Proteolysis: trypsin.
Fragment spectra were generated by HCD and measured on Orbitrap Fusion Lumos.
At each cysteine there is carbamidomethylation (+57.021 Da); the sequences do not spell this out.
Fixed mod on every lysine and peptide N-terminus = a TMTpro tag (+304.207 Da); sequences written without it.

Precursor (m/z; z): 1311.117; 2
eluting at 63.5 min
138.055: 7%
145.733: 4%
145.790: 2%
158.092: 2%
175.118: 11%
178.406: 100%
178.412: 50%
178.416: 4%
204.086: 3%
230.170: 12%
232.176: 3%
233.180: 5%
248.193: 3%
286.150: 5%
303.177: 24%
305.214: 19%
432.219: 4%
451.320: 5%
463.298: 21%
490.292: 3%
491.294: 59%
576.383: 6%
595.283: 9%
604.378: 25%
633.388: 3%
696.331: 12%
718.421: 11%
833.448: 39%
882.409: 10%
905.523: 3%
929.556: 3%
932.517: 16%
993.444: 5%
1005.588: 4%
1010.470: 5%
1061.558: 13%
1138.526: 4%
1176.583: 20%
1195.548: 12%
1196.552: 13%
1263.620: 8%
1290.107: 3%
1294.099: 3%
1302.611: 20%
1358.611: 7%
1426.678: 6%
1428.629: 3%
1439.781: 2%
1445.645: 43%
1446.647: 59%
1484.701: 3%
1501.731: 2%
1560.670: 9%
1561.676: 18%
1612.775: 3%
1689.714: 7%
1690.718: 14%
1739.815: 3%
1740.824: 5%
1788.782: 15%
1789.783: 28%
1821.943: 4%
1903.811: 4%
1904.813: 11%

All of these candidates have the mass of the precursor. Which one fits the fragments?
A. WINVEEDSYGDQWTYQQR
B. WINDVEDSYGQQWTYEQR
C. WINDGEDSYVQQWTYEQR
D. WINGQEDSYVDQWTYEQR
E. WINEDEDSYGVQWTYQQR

B, sequence WINDVEDSYGQQWTYEQR.

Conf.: 99%
Fragment annotation: y1 175.12; y2 303.18; y3 432.22; y4 595.28; y5 696.33; y6 882.41; y7 1010.47; y8 1138.53; y9 1195.55; y10 1358.61; y11 1445.65; y12 1560.67; y13 1689.71; y14 1788.78; y15 1903.81; b1 491.29; b2 604.38; b3 718.42; b4 833.45; b5 932.52; b6 1061.56; b7 1176.58; b8 1263.62; b9 1426.68; b12 1739.82; y1-NH3 158.09; y2-NH3 286.15; y7-NH3 993.44; y11-NH3 1428.63; a1 463.30; a2 576.38; p-NH3++ 1302.61; whole tag 305.21; y9 isotope 1196.55; y11 isotope 1446.65; y13 isotope 1690.72; b12 isotope 1740.82; y14 isotope 1789.78